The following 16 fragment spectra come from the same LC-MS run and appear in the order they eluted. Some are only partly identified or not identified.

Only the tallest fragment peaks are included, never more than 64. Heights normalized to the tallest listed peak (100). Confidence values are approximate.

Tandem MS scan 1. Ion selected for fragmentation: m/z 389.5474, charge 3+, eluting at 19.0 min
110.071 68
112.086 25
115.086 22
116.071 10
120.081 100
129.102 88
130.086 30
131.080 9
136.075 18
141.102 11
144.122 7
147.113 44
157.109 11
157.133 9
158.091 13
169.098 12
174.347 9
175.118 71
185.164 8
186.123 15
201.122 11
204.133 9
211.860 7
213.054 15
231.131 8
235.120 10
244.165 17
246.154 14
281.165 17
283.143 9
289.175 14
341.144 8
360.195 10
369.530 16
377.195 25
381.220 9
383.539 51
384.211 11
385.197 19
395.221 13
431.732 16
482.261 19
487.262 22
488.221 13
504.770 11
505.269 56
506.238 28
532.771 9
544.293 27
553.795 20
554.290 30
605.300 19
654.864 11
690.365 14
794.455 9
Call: RFTRVEMAR as its M+1 isotope
Estimated confidence: confident, 99%
Formula: C49H84N18O13S
Calculated mass: 1164.6186 Da
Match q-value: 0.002
Peak annotations: 120.081 is imm F | 175.118 is y1 | 505.269 is y8^2 | 383.539 is precursor-NH3^3 | 506.238 is y4 | 544.293 is b4-NH3 | 377.195 is y3 | 112.086 is imm R-NH3 | 605.300 is y5 | 281.165 is b4^2 | 431.732 is y7^2 | 246.154 is y2 | 158.091 is y1-NH3 | 395.221 is b6^2 | 157.109 is y1-H2O

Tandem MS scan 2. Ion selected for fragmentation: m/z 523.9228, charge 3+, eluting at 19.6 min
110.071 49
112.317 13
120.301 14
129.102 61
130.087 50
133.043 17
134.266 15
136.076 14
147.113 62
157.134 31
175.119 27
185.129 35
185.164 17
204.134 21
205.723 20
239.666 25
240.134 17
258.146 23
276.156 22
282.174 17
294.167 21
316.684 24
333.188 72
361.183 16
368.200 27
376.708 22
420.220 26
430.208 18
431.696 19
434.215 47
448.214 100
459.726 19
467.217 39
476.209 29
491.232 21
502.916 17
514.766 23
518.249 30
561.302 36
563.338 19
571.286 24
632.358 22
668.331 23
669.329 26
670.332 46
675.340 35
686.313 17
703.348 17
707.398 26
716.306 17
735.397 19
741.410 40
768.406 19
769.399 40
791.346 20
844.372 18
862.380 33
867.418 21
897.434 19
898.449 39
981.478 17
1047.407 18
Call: HRVIGS[+27.9949]GC[+57.0215]NLDSAR
Estimated confidence: tentative, 55%
Alternatives: HRVIGSGC[+57.0215]NLDS[+27.9949]AR - doubtful, 25%; none of these - doubtful, 20%
Localization is not certain.
Peak annotations (top candidate): 448.214 is y4 | 333.188 is y3 | 110.071 is imm H | 561.302 is y5 | 675.340 is y6 | 518.249 is precursor-NH3^3 | 368.200 is b7^2 | 175.119 is y1 | 707.398 is a7 | 276.156 is b2-H2O | 294.167 is b2 | 563.338 is b5 | 735.397 is b7 | 1047.407 is y10-NH3 | 430.208 is y4-H2O | 133.043 is imm C(cam) | 282.174 is b5^2

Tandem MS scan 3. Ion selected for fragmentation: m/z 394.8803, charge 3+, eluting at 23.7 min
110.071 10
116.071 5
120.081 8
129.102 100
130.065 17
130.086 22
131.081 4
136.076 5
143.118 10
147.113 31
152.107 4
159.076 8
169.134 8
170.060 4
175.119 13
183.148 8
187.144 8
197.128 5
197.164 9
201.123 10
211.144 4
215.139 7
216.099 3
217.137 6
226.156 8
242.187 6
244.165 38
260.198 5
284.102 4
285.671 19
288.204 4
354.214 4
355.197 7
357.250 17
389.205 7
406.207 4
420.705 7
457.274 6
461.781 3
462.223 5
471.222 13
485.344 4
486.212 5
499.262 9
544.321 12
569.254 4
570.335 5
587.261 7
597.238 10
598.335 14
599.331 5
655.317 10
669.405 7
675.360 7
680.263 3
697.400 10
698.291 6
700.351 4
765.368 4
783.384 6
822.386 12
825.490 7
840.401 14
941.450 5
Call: KLTGGAN[-17.0265]WQPK
Estimated confidence: leaning, 70%
Alternatives: none of these - doubtful, 30%
Peak annotations: 129.102 is y1-H2O | 244.165 is y2 | 147.113 is y1 | 130.086 is y1-NH3 | 840.401 is y8 | 471.222 is y9^2 | 655.317 is y5 | 226.156 is y2-H2O | 420.705 is y8^2 | 355.197 is y3-NH3 | 389.205 is precursor-NH3^3 | 457.274 is b5 | 783.384 is y7 | 242.187 is b2 | 941.450 is y9 | 462.223 is y9-H2O^2 | 406.207 is b8^2 | 354.214 is y3-H2O | 216.099 is TGG internal

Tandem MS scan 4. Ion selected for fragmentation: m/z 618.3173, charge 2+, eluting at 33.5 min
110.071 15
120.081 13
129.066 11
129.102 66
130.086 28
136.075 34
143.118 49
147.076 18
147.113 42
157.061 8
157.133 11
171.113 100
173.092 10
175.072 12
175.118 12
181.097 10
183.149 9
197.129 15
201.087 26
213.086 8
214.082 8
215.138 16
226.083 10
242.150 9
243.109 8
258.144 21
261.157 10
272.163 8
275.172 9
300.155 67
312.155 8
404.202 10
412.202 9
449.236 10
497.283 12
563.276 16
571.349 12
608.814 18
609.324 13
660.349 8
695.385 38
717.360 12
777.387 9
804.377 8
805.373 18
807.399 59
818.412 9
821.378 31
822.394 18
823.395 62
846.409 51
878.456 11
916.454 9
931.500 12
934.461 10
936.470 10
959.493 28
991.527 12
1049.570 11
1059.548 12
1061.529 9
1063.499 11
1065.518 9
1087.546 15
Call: VAEIP[+15.9949]FNSTNK
Estimated confidence: leaning, 70%
Alternatives: none of these - doubtful, 30%
Peak annotations: 171.113 is b2 | 300.155 is b3 | 129.102 is y1-H2O | 823.395 is y7 | 143.118 is a2 | 147.113 is y1 | 130.086 is y1-NH3 | 805.373 is y7-H2O | 563.276 is y5 | 120.081 is imm F | 936.470 is y8 | 261.157 is y2 | 449.236 is y4 | 1065.518 is y9 | 412.202 is y7^2 | 272.163 is a3

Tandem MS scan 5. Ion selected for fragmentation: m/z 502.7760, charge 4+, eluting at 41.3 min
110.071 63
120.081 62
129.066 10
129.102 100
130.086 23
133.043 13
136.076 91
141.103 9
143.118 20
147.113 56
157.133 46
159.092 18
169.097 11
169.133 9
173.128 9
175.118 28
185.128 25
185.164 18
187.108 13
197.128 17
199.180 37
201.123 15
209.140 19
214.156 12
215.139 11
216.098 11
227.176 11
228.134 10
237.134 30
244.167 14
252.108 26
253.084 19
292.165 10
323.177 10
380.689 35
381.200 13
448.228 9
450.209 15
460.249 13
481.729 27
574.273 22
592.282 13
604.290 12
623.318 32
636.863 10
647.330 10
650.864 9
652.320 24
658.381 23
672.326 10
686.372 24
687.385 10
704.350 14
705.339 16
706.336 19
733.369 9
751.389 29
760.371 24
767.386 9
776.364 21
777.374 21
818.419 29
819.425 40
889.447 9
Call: HVPGGGSVQIVYKPVDLS[+27.9949]K
Estimated confidence: doubtful, 35%
Alternatives: none of these - leaning, 65%
Peak annotations: 129.102 is y1-H2O | 136.076 is imm Y | 110.071 is imm H | 147.113 is y1 | 237.134 is b2 | 686.372 is y6 | 130.086 is y1-NH3 | 574.273 is b7-H2O | 209.140 is a2 | 592.282 is b7 | 448.228 is b5 | 650.864 is y11-NH3^2

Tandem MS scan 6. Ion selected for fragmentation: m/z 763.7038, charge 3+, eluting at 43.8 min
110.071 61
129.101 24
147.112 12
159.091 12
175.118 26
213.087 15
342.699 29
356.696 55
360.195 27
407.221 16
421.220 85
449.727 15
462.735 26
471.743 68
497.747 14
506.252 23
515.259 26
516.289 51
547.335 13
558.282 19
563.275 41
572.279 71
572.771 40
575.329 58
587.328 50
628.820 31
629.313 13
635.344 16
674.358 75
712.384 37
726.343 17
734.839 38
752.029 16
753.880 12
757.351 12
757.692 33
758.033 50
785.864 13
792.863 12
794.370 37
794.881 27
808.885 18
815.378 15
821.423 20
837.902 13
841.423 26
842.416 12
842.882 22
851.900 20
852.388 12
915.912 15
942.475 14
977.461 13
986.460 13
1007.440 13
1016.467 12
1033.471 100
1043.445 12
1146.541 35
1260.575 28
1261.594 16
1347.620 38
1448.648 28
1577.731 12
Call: RLTGFHETSNIN[-17.0265]DFSAGVANR
Estimated confidence: leaning, 75%
Alternatives: none of these - doubtful, 25%
Peak annotations: 1033.471 is y10 | 421.220 is b7^2 | 674.358 is y7 | 572.279 is b10^2 | 471.743 is b8^2 | 110.071 is imm H | 575.329 is b5 | 356.696 is b6^2 | 516.289 is y5 | 758.033 is precursor-NH3^3 | 587.328 is y6 | 563.275 is b10-H2O^2 | 734.839 is b13^2 | 1347.620 is y13 | 712.384 is b6 | 1146.541 is y11 | 757.692 is precursor-H2O^3 | 628.820 is b11^2 | 1260.575 is y12 | 1448.648 is y14 | 360.195 is y3 | 462.735 is b8-H2O^2 | 175.118 is y1 | 841.423 is b7 | 515.259 is b9^2 | 506.252 is b9-H2O^2 | 842.882 is b15-H2O^2 | 821.423 is y8 | 851.900 is b15^2 | 726.343 is b13-NH3^2 | 915.912 is b17^2 | 942.475 is b8 | 547.335 is a5 | 1577.731 is y15

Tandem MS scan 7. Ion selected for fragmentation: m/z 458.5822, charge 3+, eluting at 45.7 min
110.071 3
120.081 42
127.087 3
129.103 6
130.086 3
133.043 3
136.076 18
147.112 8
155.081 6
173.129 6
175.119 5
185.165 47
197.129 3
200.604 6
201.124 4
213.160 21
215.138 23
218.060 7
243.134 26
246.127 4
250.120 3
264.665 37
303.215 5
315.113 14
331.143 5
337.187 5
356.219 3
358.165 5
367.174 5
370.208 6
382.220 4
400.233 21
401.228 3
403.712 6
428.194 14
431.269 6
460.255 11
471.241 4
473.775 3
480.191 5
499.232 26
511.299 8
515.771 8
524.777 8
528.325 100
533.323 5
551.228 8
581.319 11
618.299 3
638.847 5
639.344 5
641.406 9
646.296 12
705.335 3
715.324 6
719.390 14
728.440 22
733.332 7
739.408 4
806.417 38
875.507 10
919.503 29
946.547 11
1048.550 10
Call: PGC[+57.0215]IAFSLPQRK
Estimated confidence: confident, 99%
Formula: C61H100N18O16S
Calculated mass: 1372.7285 Da
Mass error: -2.7 ppm
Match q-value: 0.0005
Taxon: Mus musculus
Cleavage: one end was not made by the enzyme
Peak annotations: 528.325 is y4 | 120.081 is imm F | 264.665 is y4^2 | 499.232 is b5 | 728.440 is y6 | 315.113 is b3 | 428.194 is b4 | 646.296 is b6 | 946.547 is y8 | 875.507 is y7 | 641.406 is y5 | 511.299 is y4-NH3 | 147.112 is y1 | 733.332 is b7 | 218.060 is GC[+57.0215] internal | 155.081 is b2 | 431.269 is y3 | 173.129 is SL-CO internal | 715.324 is b7-H2O | 129.103 is y1-H2O | 303.215 is y2 | 639.344 is y11^2 isotope | 331.143 is GC[+57.0215]I internal | 638.847 is y11^2 | 382.220 is PQR internal | 201.124 is SL internal | 130.086 is y1-NH3 | 705.335 is a7 | 473.775 is y8^2 | 133.043 is imm C(cam) | 127.087 is a2

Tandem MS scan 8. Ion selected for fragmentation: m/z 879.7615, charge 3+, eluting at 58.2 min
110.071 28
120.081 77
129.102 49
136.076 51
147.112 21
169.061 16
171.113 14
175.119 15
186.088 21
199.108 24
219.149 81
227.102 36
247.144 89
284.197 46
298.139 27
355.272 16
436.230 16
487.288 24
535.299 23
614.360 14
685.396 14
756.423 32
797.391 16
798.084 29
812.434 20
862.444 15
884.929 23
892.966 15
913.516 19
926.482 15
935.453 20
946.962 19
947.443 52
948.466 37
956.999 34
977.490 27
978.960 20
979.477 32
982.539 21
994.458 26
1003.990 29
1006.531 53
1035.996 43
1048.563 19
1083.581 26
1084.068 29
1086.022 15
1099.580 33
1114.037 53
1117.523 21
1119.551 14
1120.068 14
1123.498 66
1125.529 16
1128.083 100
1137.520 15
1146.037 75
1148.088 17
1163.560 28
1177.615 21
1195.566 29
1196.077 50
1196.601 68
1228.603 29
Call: VFVGYNSTGAELRHWSDM[+15.9949]LANPR as its M+1 isotope
Estimated confidence: leaning, 70%
Alternatives: VFVGYNSTGAELRHW[+15.9949]SDMLANPR as its M+1 isotope - doubtful, 10%; none of these - doubtful, 20%
Localization is not certain.
Peak annotations (top candidate): 247.144 is b2 | 219.149 is a2 | 120.081 is imm F | 1146.037 is y20^2 | 1114.037 is y20-CH4SO^2 | 136.076 is imm Y | 1196.077 is y21^2 isotope | 1035.996 is y18^2 | 1003.990 is y18-CH4SO^2 | 1195.566 is y21^2 | 110.071 is imm H | 884.929 is y15^2 | 1117.523 is y19^2 | 978.960 is y17^2 | 935.453 is y16^2 | 1125.529 is b11 | 1137.520 is y20-NH3^2 | 175.119 is y1

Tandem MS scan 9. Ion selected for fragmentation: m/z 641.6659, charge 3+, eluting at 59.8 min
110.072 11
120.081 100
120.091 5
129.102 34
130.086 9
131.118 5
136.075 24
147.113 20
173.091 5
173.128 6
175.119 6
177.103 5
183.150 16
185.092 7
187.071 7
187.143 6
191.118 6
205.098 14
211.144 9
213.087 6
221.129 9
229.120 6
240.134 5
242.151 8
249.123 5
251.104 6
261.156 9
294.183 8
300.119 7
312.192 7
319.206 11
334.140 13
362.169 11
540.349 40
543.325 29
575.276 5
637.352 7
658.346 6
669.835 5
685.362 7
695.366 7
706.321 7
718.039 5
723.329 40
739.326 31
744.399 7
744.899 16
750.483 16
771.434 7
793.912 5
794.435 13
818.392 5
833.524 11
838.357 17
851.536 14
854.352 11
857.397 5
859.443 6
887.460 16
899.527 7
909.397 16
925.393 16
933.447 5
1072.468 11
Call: no confident match

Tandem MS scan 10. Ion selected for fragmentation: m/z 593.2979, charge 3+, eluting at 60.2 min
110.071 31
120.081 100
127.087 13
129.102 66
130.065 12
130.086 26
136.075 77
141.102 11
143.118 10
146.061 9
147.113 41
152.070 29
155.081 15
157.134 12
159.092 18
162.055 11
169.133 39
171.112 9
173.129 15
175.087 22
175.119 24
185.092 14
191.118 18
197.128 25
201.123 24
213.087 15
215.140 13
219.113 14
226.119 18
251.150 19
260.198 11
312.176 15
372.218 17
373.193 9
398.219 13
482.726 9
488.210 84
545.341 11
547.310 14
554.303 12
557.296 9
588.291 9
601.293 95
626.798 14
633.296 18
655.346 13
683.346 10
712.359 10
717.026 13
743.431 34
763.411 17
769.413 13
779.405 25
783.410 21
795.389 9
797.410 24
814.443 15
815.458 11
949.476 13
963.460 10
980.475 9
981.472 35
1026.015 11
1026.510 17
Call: RTDDIPVW[+15.9949]DQEFLK
Estimated confidence: doubtful, 25%
Alternatives: none of these - leaning, 75%
Peak annotations: 120.081 is imm F | 601.293 is b5 | 488.210 is b4 | 129.102 is y1-H2O | 147.113 is y1 | 981.472 is y7 | 130.086 is y1-NH3 | 779.405 is y6 | 797.410 is b7 | 159.092 is imm W | 260.198 is y2 | 963.460 is y7-H2O | 482.726 is y7-NH3^2

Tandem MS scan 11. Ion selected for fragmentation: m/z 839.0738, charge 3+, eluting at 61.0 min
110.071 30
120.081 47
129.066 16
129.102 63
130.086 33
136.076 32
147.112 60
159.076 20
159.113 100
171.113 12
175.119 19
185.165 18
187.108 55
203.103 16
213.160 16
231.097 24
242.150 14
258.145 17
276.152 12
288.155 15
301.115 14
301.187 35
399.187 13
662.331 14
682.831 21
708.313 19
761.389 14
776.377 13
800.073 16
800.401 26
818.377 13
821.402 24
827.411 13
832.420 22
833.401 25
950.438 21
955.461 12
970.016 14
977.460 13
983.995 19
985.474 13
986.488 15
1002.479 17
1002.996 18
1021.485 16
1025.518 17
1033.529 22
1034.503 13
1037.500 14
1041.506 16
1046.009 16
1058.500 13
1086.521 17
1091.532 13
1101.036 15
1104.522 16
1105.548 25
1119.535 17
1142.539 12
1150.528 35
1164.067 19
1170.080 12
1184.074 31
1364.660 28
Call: DANFLEEERLLREYPQSFEK as its M+2 isotope
Estimated confidence: leaning, 65%
Alternatives: none of these - doubtful, 35%
Peak annotations: 129.102 is y1-H2O | 147.112 is y1 | 120.081 is imm F | 130.086 is y1-NH3 | 136.076 is imm Y | 1184.074 is b19^2 | 800.401 is y19^3 isotope | 832.420 is precursor-H2O^3 | 1033.529 is y16^2 | 159.076 is a2 | 1164.067 is y18^2 | 1002.479 is b16^2 | 258.145 is y2-H2O | 1119.535 is b18^2 | 800.073 is y19^3 | 1046.009 is b17^2 | 1037.500 is b17-NH3^2 | 301.115 is b3 | 276.152 is y2

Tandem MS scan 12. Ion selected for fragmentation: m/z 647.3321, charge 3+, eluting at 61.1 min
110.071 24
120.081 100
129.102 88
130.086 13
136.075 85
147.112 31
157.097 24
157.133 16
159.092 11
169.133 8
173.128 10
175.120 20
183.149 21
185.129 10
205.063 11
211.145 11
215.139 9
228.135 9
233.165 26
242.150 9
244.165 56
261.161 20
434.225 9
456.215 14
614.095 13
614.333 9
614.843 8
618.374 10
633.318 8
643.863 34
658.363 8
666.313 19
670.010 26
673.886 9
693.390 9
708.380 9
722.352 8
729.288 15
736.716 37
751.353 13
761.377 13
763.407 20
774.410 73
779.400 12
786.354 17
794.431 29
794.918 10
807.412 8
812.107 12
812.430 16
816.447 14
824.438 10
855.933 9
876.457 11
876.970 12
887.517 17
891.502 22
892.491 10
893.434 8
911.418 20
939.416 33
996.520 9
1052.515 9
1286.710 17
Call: M[+15.9949]GFSDVPNAIKIEFAQR as its M+1 isotope
Estimated confidence: leaning, 80%
Alternatives: none of these - doubtful, 20%
Peak annotations: 120.081 is imm F | 643.863 is y11^2 | 794.431 is y14^2 | 891.502 is y7 | 175.120 is y1 | 763.407 is y6 | 1286.710 is y11 | 205.063 is b2 | 693.390 is y12^2

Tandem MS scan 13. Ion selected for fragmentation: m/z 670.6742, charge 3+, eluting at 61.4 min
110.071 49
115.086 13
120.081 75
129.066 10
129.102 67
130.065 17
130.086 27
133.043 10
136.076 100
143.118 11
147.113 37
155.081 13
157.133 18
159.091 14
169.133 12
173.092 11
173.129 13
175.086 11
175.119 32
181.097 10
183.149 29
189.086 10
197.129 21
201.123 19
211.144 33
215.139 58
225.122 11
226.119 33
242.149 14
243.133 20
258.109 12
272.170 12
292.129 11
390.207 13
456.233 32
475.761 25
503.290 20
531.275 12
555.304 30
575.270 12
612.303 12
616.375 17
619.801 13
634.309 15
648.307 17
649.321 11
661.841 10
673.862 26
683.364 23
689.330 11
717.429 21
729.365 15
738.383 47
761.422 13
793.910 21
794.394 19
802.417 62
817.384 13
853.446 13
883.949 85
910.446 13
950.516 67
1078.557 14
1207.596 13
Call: ELYQEAREC[+57.0215]LTLLSQR as its M+1 isotope
Estimated confidence: confident, 99%
Formula: C85H141N25O29S
Calculated mass: 2008.0048 Da
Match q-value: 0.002
Taxon: Mus musculus
Peak annotations: 136.076 is imm Y | 883.949 is y14^2 | 802.417 is y13^2 | 215.139 is a2 | 738.383 is y12^2 | 175.119 is y1 | 673.862 is y11^2 | 793.910 is y13-NH3^2 | 717.429 is y6 | 503.290 is y4 | 243.133 is b2 | 616.375 is y5 | 390.207 is y3 | 225.122 is b2-H2O | 133.043 is imm C(cam)

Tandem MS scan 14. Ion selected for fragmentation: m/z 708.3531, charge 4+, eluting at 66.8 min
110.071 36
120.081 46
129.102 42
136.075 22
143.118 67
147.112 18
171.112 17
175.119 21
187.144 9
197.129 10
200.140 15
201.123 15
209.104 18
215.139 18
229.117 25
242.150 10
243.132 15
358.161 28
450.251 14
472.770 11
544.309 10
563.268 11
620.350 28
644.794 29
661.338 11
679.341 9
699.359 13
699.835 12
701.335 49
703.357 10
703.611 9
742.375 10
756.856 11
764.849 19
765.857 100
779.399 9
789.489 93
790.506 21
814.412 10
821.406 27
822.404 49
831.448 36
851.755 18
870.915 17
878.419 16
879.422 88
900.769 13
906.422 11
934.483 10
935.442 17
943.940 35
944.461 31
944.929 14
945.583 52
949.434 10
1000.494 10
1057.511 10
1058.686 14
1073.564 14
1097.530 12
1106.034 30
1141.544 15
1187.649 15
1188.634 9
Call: GIIQHAPNLENIELYW[+15.9949]NSYNNRR
Estimated confidence: leaning, 70%
Alternatives: none of these - doubtful, 30%
Peak annotations: 765.857 is y11^2 | 879.422 is y13^2 | 143.118 is a2 | 701.335 is y10^2 | 822.404 is y12^2 | 831.448 is b8 | 110.071 is imm H | 943.940 is y14^2 | 1106.034 is y17^2 | 644.794 is y9^2 | 620.350 is b6 | 136.075 is imm Y | 175.119 is y1 | 209.104 is HA internal | 215.139 is LE-CO internal | 171.112 is b2 | 870.915 is y13-NH3^2 | 935.442 is y14-NH3^2 | 1141.544 is y18^2 | 243.132 is LE internal | 1073.564 is b10 | 1097.530 is y17-NH3^2 | 906.422 is y7-NH3 | 563.268 is y8^2 | 756.856 is y11-H2O^2 | 472.770 is b9^2 | 1057.511 is y16^2 | 242.150 is IQ internal | 1000.494 is y15^2 | 814.412 is b8-NH3

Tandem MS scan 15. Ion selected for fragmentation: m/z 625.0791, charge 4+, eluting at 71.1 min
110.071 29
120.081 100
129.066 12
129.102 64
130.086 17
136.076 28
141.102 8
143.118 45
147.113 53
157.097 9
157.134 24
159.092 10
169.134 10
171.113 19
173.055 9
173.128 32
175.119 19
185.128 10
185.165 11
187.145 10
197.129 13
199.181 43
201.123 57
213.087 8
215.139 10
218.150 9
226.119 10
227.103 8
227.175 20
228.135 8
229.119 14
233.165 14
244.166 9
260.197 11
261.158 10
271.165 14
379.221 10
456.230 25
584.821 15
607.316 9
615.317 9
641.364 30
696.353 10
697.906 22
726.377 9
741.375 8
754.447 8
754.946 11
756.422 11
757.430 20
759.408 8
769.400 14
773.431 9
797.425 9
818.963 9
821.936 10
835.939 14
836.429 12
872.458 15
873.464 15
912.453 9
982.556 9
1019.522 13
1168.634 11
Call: LIANDDM[+15.9949]AELLLGESKLEQHLK as its M+1 isotope
Estimated confidence: leaning, 80%
Alternatives: LIAN[+0.9840]DDM[+15.9949]AELLLGESKLEQHLK - doubtful, 10%
Deamidation and a 13C precursor both add about 1 Da.
Taxon: Mus musculus
Peak annotations (top candidate): 129.102 is y1-H2O | 147.113 is y1 | 199.181 is a2 | 641.364 is y11^2 | 110.071 is imm H | 697.906 is y12^2 | 227.175 is b2 | 130.086 is y1-NH3 | 584.821 is y10^2 | 754.946 is y13^2 isotope | 260.197 is y2 | 1168.634 is y10 | 818.963 is y14^2 | 754.447 is y13^2

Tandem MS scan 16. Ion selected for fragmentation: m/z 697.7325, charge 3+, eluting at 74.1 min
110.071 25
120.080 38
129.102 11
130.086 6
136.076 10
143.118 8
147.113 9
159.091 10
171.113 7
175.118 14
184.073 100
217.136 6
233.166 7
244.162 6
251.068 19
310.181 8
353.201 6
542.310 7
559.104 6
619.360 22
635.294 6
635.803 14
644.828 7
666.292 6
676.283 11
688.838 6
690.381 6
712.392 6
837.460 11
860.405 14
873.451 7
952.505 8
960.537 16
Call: VAPLLREIFVDFAPFLSR as its M+1 isotope
Estimated confidence: fairly confident, 90%
Formula: C101H156N24O24
Calculated mass: 2089.1724 Da
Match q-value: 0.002
Peak annotations: 120.080 is imm F | 619.360 is y5 | 960.537 is y16^2 | 175.118 is y1 | 837.460 is y7 | 310.181 is y5^2 | 143.118 is a2 | 171.113 is b2 | 690.381 is y6

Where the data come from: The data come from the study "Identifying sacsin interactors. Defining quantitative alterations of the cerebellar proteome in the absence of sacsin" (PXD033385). The study covers Homo sapiens and Mus musculus. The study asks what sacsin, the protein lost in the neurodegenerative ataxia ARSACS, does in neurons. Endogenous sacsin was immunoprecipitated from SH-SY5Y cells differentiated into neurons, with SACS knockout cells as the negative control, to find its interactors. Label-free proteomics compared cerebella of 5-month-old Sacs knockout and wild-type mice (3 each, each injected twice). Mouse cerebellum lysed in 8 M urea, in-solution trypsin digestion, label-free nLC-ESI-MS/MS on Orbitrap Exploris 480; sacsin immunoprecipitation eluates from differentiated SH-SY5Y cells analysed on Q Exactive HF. The sample: strain: C57BL/6; material: cerebellum; genotype: Sacs knockout; extract: whole tissue lysate (8 M urea); method: Orbitrap Exploris 480. Protease used: trypsin. Ions fragmented via HCD.